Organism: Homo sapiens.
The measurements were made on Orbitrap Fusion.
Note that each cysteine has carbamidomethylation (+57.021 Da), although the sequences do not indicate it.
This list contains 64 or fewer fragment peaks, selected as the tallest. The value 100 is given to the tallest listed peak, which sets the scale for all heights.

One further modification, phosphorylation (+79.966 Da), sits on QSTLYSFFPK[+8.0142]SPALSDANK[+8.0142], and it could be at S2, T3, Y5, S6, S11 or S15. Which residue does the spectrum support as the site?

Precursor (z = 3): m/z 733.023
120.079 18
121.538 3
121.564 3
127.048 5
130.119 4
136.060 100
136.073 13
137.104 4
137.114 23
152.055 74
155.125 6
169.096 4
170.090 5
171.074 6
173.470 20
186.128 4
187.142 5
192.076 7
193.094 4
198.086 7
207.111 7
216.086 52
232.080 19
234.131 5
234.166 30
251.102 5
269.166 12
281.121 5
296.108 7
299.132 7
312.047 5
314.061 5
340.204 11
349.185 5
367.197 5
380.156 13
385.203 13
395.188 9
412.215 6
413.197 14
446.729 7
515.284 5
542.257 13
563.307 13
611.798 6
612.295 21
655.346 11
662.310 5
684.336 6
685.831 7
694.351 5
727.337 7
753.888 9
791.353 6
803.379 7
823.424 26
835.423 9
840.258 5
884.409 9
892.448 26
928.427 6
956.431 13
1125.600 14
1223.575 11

The site is S11, that is, QSTLYSFFPK[+8.0142]S[+79.9663]PALSDANK[+8.0142]. Checked against y5 at 542.257, y6 at 655.346 and y8 at 823.424: S11 fits, no fit for S15. The signal assigned to y11 2+ at 612.295, y12 2+ at 685.831 and y11 at 1223.575 is compatible with S11 and not with S6. Ion evidence (y11 2+ at 612.295, y12 2+ at 685.831 and y11 at 1223.575) fits S11, not Y5.

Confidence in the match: confident
Explained peaks:
- y1 +K[+8.0142], 155.125
- y2 +N, 269.166
- y3 +A, 340.204
- y5 +SD, 542.257
- y6 +L, 655.346
- y8 +PA, 823.424
- y8 2+, 412.215
- y11 +PK[+8.0142]S[+79.9663], 1223.575
- y11 2+, 612.295
- y12 2+ +F, 685.831
- y15 2+ +YSF, 884.409
- y1-H2O, 137.114
- y9-H3PO4, 892.448
- y9-H3PO4 2+, 446.729
- y11-H3PO4, 1125.600
- y11-H3PO4 2+, 563.307
- y14-H3PO4 2+, 753.888
- y15-H3PO4 2+, 835.423
- b2-H2O, 198.086
- b3-H2O, 299.132
- b4-NH3, 413.197
- b6-H2O, 662.310
- b8-H2O, 956.431
- prec-NH3 3+, 727.337
- imm F, 120.079
- imm Y, 136.073